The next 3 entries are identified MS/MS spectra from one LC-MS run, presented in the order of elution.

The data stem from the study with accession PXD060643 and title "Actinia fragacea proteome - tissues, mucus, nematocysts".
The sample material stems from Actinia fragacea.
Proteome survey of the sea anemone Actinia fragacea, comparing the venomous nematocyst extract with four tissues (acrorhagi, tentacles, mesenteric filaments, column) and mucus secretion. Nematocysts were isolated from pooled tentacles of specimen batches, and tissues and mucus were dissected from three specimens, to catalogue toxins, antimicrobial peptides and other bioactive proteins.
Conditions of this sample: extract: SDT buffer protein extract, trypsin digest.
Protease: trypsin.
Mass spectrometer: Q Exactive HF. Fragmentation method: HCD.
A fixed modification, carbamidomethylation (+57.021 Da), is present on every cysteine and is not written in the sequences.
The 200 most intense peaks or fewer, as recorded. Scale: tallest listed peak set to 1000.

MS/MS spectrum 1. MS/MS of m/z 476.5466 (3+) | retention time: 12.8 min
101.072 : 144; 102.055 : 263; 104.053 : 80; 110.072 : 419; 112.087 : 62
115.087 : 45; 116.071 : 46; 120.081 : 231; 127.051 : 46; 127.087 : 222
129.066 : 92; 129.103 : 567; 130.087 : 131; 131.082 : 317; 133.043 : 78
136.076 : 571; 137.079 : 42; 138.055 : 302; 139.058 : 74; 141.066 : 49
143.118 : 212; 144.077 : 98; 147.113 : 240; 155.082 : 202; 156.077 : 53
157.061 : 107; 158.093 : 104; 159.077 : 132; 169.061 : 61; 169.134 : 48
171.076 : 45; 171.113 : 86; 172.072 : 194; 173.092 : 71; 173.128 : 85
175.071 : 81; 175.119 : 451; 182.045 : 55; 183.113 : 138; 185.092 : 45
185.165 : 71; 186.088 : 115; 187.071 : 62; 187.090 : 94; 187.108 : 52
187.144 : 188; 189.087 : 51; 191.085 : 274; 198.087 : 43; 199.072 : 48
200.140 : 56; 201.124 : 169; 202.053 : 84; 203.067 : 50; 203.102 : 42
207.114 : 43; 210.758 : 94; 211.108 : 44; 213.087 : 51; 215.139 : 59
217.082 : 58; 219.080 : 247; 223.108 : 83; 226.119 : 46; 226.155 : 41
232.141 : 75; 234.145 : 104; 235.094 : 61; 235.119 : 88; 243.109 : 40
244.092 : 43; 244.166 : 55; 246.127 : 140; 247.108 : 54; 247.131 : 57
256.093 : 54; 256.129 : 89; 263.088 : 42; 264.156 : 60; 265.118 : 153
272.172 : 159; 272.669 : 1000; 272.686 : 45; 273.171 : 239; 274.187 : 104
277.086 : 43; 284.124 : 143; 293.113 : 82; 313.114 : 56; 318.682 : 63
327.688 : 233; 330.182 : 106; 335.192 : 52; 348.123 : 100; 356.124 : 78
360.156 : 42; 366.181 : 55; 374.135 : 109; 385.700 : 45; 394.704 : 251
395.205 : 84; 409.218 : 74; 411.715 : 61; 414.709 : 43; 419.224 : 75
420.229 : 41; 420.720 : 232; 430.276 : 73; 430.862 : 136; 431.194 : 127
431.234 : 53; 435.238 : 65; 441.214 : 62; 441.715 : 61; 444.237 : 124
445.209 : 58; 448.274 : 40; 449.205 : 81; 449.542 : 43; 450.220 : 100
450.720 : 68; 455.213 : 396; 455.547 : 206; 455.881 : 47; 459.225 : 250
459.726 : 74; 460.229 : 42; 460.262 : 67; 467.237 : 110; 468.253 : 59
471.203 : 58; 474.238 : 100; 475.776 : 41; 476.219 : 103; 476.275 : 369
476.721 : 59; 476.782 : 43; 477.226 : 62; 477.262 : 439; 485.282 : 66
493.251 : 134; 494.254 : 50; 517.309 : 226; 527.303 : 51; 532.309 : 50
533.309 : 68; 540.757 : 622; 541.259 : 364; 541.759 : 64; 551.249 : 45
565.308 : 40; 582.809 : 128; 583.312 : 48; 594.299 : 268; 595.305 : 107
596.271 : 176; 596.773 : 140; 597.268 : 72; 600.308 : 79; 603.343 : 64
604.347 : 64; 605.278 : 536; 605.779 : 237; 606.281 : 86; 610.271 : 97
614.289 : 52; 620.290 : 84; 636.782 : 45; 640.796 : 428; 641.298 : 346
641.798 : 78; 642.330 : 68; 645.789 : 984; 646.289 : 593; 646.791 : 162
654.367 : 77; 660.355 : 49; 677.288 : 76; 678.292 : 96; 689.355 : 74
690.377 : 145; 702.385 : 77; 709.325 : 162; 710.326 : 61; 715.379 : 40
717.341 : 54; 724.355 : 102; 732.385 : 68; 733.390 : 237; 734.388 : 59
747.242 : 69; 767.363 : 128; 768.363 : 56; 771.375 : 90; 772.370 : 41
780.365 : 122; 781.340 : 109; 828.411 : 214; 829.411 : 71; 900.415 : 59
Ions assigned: 175.119 y1; 274.187 y2; 272.669 y4++; 330.182 y5++; 394.704 y6++; 459.225 y7++; 540.757 y8++; 605.278 y9++; 640.796 y10++; 219.080 b2; 348.123 b3; 158.093 y1-NH3; 527.303 y4-NH3; 264.156 y4-NH3++; 642.330 y5-NH3; 771.375 y6-NH3; 385.700 y6-H2O++; 900.415 y7-NH3; 450.220 y7-H2O++; 596.271 y9-H2O++; 155.082 b2-CH4SO; 284.124 b3-CH4SO; 191.085 a2; 455.213 parent-CH4SO+++; 102.055 imm(E); 104.053 imm(M); 112.087 imm(R-NH3); 136.076 imm(Y); 137.079 imm(Y) 13C; 273.171 y4++ 13C; 395.205 y6++ 13C; 450.720 y7-H2O++ 13C; 455.547 parent-CH4SO+++ 13C; 455.881 parent-CH4SO+++ 13C2; 459.726 y7++ 13C; 460.229 y7++ 13C2; 541.259 y8++ 13C; 541.759 y8++ 13C2; 596.773 y9-H2O++ 13C; 605.779 y9++ 13C; 606.281 y9++ 13C2; 641.298 y10++ 13C; 641.798 y10++ 13C2
Interpretation: M(+15.99)AEYEEDNRVR (almost certain, 99%)

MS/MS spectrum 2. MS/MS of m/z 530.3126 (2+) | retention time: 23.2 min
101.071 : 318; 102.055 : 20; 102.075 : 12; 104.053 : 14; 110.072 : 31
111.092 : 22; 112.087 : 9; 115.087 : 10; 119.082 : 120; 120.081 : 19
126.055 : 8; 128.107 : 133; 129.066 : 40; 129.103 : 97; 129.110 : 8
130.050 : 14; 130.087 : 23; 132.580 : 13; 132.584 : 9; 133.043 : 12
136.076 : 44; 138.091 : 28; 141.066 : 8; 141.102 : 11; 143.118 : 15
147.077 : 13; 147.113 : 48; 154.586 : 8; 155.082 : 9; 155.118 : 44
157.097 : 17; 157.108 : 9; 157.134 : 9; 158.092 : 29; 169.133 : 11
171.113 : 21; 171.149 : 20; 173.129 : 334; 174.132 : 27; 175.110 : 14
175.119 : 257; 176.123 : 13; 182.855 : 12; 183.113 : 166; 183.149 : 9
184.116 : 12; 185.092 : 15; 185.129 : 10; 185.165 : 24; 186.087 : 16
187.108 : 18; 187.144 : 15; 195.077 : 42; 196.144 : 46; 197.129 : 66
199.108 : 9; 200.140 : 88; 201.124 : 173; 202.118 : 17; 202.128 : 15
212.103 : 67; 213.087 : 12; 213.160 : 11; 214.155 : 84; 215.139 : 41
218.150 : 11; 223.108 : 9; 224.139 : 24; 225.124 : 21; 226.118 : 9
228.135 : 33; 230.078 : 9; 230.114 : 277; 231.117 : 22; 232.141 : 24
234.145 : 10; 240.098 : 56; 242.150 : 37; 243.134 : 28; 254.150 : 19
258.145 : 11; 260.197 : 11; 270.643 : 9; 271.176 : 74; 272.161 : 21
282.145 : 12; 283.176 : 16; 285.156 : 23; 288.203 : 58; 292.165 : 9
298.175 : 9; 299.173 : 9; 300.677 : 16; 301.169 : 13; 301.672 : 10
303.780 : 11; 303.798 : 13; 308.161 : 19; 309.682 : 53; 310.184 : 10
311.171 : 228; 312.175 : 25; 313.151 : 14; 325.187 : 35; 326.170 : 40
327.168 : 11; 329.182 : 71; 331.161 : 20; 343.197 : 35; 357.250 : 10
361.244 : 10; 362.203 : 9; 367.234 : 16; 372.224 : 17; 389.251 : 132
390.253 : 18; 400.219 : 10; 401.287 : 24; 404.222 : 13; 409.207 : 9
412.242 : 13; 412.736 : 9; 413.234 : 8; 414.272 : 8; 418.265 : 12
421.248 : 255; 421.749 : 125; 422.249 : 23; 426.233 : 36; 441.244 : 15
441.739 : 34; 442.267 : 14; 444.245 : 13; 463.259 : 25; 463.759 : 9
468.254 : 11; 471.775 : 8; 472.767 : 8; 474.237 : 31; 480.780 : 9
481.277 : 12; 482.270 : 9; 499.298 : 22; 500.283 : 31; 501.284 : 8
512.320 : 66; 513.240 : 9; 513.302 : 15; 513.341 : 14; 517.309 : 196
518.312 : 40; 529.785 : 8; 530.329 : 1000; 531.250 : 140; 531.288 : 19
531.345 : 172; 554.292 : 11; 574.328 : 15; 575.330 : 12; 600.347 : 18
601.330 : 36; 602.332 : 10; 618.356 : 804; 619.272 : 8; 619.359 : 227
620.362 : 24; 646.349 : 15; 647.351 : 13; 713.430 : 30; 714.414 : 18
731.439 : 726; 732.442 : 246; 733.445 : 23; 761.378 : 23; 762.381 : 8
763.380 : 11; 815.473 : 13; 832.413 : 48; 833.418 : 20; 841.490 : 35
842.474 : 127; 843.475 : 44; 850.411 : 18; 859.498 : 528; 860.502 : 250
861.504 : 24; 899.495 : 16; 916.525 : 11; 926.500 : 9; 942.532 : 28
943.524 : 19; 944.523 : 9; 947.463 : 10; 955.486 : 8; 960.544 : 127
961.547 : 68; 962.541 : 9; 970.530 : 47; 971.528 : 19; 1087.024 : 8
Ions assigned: 175.119 y1; 288.203 y2; 389.251 y3; 517.309 y4; 618.356 y5; 309.682 y5++; 731.439 y6; 859.498 y7; 960.544 y8; 480.780 y8++; 201.124 b2; 329.182 b3; 442.267 b4; 157.108 y1-H2O; 158.092 y1-NH3; 271.176 y2-NH3; 372.224 y3-NH3; 499.298 y4-H2O; 500.283 y4-NH3; 600.347 y5-H2O; 601.330 y5-NH3; 300.677 y5-H2O++; 301.169 y5-NH3++; 713.430 y6-H2O; 714.414 y6-NH3; 841.490 y7-H2O; 842.474 y7-NH3; 421.248 y7-H2O++; 942.532 y8-H2O; 471.775 y8-H2O++; 183.113 b2-H2O; 311.171 b3-H2O; 173.129 a2; 414.272 a4; 187.144 IT-CO internal; 197.129 IT-H2O internal; 202.118 TQ-CO internal; 212.103 TQ-H2O internal; 214.155 QI-CO internal; 215.139 IT internal; 230.114 TQ internal; 242.150 QI internal; 313.151 TQT-H2O internal; 325.187 TQI-H2O internal; 331.161 TQT internal; 343.197 TQI internal; 444.245 TQIT internal; 101.071 imm(Q); 112.087 imm(R-NH3); 102.075 imm(Q) 13C; 174.132 a2 13C; 176.123 y1 13C; 184.116 b2-H2O 13C; 202.128 b2 13C; 231.117 TQ internal 13C; 301.672 y5-NH3++ 13C; 310.184 y5++ 13C; 312.175 b3-H2O 13C; 390.253 y3 13C; 421.749 y7-H2O++ 13C; 422.249 y7-H2O++ 13C2; 501.284 y4-NH3 13C; 518.312 y4 13C; 602.332 y5-NH3 13C; 619.359 y5 13C; 620.362 y5 13C2; 732.442 y6 13C; 733.445 y6 13C2; 843.475 y7-NH3 13C; 860.502 y7 13C; 861.504 y7 13C2; 961.547 y8 13C
Interpretation: VTQITQTIR (almost certain, 99%)

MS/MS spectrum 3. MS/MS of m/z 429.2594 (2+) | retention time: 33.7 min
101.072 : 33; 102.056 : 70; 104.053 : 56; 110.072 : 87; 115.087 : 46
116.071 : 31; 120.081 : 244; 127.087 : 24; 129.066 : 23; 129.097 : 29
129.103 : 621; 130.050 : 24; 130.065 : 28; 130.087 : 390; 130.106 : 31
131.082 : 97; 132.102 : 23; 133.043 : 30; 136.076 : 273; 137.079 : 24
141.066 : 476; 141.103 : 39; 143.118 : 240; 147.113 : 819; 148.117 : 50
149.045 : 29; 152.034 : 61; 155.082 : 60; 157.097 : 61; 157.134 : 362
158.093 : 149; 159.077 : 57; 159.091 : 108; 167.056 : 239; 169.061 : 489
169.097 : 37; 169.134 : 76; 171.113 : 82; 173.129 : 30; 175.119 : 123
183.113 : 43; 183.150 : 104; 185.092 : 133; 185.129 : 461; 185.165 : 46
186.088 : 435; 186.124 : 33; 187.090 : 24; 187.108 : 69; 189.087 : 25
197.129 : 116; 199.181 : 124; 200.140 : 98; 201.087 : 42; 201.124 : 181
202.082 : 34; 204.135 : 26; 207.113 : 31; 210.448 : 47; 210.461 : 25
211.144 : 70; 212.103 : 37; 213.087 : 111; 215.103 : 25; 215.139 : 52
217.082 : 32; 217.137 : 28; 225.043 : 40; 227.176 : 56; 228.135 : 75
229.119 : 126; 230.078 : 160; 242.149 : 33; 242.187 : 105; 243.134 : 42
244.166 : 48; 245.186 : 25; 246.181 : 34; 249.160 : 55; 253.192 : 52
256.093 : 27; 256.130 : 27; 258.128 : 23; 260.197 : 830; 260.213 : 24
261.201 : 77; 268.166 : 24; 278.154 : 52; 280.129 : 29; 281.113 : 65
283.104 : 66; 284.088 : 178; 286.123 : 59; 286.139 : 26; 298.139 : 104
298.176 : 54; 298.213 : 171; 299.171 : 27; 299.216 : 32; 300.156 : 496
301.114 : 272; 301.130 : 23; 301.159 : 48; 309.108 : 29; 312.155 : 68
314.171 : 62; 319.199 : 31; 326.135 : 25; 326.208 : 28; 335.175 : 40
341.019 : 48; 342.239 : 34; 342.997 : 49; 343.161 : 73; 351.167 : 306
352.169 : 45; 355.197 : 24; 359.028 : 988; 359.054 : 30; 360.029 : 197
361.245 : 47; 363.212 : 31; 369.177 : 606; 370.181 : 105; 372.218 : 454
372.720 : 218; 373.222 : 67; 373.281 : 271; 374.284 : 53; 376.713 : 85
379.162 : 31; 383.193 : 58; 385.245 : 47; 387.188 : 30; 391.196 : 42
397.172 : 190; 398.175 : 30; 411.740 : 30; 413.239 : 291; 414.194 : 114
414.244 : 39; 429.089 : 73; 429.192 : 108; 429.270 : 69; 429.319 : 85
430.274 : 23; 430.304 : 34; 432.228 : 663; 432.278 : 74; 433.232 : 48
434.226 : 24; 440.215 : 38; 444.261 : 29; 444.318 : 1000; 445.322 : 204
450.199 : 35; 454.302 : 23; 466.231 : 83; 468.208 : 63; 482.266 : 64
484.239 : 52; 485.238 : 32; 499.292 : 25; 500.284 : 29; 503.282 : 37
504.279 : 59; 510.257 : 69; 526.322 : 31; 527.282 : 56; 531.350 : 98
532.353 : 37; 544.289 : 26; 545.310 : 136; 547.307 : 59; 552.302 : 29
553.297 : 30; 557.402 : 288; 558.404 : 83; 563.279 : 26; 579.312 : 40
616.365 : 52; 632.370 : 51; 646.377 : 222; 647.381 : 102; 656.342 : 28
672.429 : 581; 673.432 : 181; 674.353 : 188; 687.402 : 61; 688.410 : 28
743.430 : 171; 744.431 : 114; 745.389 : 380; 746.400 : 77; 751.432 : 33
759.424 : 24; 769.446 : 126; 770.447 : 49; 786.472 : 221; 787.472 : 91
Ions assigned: 147.113 y1; 260.197 y2; 373.281 y3; 444.318 y4; 557.402 y5; 672.429 y6; 786.472 y7; 186.088 b2; 301.114 b3; 414.194 b4; 129.103 y1-H2O; 130.087 y1-NH3; 242.187 y2-H2O; 769.446 y7-NH3; 169.061 b2-NH3; 283.104 b3-H2O; 284.088 b3-NH3; 397.172 b4-NH3; 468.208 b5-NH3; 158.093 a2; 298.213 IAL internal; 300.156 DIA internal; 343.161 NDI internal; 413.239 DIAL internal; 148.117 y1 13C; 187.090 b2 13C; 261.201 y2 13C; 299.216 IAL internal 13C; 301.159 DIA internal 13C; 374.284 y3 13C; 398.175 b4-NH3 13C; 414.244 DIAL internal 13C; 445.322 y4 13C; 558.404 y5 13C; 673.432 y6 13C; 770.447 y7-NH3 13C; 787.472 y7 13C
Interpretation: ANDIALIK (almost certain, 99%)